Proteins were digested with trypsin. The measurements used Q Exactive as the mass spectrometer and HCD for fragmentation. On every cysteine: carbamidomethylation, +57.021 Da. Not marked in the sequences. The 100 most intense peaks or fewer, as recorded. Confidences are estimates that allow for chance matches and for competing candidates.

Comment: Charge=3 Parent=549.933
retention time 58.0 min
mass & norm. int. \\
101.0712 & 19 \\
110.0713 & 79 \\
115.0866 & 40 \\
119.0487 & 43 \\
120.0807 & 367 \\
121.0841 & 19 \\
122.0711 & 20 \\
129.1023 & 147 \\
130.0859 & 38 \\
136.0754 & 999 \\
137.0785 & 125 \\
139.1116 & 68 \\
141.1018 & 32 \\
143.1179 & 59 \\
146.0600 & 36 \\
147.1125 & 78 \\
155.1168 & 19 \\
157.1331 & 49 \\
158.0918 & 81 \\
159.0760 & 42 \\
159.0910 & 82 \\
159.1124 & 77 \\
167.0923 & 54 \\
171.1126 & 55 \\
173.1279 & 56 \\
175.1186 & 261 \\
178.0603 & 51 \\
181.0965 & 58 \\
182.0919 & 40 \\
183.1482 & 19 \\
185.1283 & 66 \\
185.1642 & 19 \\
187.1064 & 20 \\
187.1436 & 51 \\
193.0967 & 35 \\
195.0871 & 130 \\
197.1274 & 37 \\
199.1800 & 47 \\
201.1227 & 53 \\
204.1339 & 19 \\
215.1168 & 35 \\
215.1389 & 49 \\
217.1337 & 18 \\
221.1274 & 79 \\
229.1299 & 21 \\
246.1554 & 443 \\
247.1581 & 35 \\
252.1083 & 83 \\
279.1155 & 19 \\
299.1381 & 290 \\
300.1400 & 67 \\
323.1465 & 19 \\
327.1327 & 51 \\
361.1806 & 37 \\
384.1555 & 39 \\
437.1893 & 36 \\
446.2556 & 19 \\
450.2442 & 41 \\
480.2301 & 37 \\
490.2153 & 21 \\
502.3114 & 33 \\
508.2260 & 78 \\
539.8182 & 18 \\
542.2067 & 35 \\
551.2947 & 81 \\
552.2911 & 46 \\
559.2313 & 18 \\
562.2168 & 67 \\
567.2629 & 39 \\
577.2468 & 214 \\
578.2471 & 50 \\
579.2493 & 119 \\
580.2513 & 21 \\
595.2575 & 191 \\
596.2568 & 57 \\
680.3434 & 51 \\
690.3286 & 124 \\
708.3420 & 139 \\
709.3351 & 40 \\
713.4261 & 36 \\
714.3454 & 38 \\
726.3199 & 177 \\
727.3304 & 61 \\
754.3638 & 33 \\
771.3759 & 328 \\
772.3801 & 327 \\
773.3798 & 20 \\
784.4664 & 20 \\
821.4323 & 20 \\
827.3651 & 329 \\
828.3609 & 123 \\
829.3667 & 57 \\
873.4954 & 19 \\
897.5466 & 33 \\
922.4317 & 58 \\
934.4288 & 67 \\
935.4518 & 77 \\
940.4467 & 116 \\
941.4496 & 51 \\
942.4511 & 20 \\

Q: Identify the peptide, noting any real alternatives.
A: GHGAGGASILTFW[+31.9898]DAR
Reliability: fairly high

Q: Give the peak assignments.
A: 110.0713: imm. H; 120.0807: imm. F; 121.0841: imm. F M+1; 158.0918: y1-NH3; 159.0760: internal AS; 159.0910: imm. W; 167.0923: a2; 173.1279: internal SI-CO; 175.1186: y1; 181.0965: y3++; 187.1436: internal LT-CO; 195.0871: b2; 197.1274: internal LT-H2O; 201.1227: internal SI; 215.1389: internal LT; 229.1299: y2-NH3; 246.1554: y2; 247.1581: y2 M+1; 252.1083: b3; 323.1465: b4; 361.1806: y3; 437.1893: b6; 480.2301: a7; 490.2153: b7-H2O; 508.2260: b7; 567.2629: a8; 577.2468: b8-H2O; 578.2471: b8-H2O M+1; 579.2493: y4; 580.2513: y4 M+1; 595.2575: b8; 596.2568: b8 M+1; 680.3434: a9; 690.3286: b9-H2O; 708.3420: b9; 726.3199: y5; 821.4323: b10; 827.3651: y6; 828.3609: y6 M+1; 829.3667: y6 M+2; 922.4317: y7-H2O; 940.4467: y7; 941.4496: y7 M+1; 942.4511: y7 M+2

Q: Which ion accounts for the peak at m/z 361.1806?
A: mz=361.1806; ion=y3; description=the last 3 residues (DAR), charge 1+

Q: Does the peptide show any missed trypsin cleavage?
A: No missed sites.

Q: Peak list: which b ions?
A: b2, b3, b4, b6, b7, b8, b9 and b10.